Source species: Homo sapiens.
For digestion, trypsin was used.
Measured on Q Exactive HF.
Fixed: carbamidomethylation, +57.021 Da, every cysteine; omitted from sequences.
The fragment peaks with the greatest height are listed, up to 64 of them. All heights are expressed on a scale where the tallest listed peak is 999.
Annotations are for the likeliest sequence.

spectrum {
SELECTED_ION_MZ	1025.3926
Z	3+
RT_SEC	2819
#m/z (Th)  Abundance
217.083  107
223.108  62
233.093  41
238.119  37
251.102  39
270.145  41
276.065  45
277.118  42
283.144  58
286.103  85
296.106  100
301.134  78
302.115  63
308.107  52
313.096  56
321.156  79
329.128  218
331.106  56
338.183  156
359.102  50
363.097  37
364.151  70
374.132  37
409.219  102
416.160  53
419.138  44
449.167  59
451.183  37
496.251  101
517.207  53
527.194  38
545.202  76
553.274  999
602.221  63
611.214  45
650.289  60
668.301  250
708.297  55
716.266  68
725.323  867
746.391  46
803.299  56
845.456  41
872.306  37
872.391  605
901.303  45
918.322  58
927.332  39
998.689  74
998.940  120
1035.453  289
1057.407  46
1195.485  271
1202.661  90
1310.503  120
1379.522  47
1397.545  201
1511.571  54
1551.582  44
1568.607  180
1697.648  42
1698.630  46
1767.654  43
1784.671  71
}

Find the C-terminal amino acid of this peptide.
Residue: arginine (R).

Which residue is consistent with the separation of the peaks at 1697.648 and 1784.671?
Spacing 87.023 -> serine (S), residue mass 87.032.

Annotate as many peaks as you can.
* 338.18 = y2
* 409.22 = y3
* 496.25 = y4
* 553.27 = y5
* 668.30 = y6
* 725.32 = y7
* 872.39 = y8
* 1035.45 = y9
* 1195.49 = y10
* 1310.50 = y11
* 1397.55 = y12
* 1511.57 = y13
* 1568.61 = y14
* 1697.65 = y15
* 1784.67 = y16
* 251.10 = b2
* 321.16 = y2-NH3
* 650.29 = y6-H2O
* 708.30 = y7-NH3
* 1379.52 = y12-H2O
* 1551.58 = y14-NH3
* 1767.65 = y16-NH3
* 233.09 = b2-H2O
* 449.17 = b4-H2O
* 223.11 = a2
* 217.08 = internal-SE
* 270.15 = internal-TPA
* 276.07 = internal-DC
* 277.12 = internal-EF
* 308.11 = internal-FC
* 329.13 = internal-PAC
* 363.10 = internal-SDC
* 364.15 = internal-SEF
* 374.13 = internal-GNSD
* 416.16 = internal-PACS
* 451.18 = internal-SSEF
* 545.20 = internal-PACSE
* 602.22 = internal-PACSEG

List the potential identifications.
* YSSEFCSTPACSEGNSDCYFGN[Deamidated]GSAYR - 99%

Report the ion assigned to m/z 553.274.
m/z 553.274 is y5: the last 5 residues (GSAYR), charge 1+.